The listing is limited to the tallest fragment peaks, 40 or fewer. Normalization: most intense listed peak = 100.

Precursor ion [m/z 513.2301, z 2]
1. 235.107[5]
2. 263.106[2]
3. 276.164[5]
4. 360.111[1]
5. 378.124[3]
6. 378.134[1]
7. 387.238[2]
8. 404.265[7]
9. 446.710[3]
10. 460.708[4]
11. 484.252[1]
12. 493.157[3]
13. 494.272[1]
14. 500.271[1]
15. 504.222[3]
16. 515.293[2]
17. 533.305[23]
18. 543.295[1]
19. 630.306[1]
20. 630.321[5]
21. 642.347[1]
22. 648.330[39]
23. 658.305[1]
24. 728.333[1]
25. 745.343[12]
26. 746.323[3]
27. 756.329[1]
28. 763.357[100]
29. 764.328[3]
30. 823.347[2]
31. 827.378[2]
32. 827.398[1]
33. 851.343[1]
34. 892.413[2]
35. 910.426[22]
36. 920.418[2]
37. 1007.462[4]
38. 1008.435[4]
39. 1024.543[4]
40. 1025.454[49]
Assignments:
| m/z | ion |
|---|---|
| 276.164 | y_2 |
| 404.265 | y_3 |
| 533.305 | y_4 |
| 648.330 | y_5 |
| 763.357 | y_6 |
| 910.426 | y_7 |
| 263.106 | b_2 |
| 378.134 | b_3 |
| 493.157 | b_4 |
| 851.343 | b_7 |
| 387.238 | y_3-NH3 |
| 515.293 | y_4-H2O |
| 630.321 | y_5-H2O |
| 745.343 | y_6-H2O |
| 746.323 | y_6-NH3 |
| 892.413 | y_7-H2O |
| 446.710 | y_7-H2O^2 |
| 235.107 | a_2 |
| 823.347 | a_7 |
| 504.222 | precursor-H2O^2 |
| 1025.454 | precursor |
Leading candidate: DFDDEKTR
Probability: 99%
Not ruled out: none found
Modified residues: none
Calculated monoisotopic mass: 1024.4462 Da
Backbone bonds with an ion: 7 of 7
From protein: Small ribosomal subunit protein bS1 (D1631_12990, A0A3M7L991)
Position in protein: 278-285
Measured neutral mass: 1024.446 Da
Peptide ends: one end was not made by the enzyme

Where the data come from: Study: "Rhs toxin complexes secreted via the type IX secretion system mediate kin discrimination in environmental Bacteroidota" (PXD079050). The sample material stems from Chryseobacterium nematophagum. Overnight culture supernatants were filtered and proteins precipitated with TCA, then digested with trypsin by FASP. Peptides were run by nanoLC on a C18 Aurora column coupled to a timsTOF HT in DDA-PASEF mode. The sample: material: culture supernatant (secreted proteins); time: overnight culture; extract: TCA precipitation. Digested with trypsin. The mass spectrometer was timsTOF HT.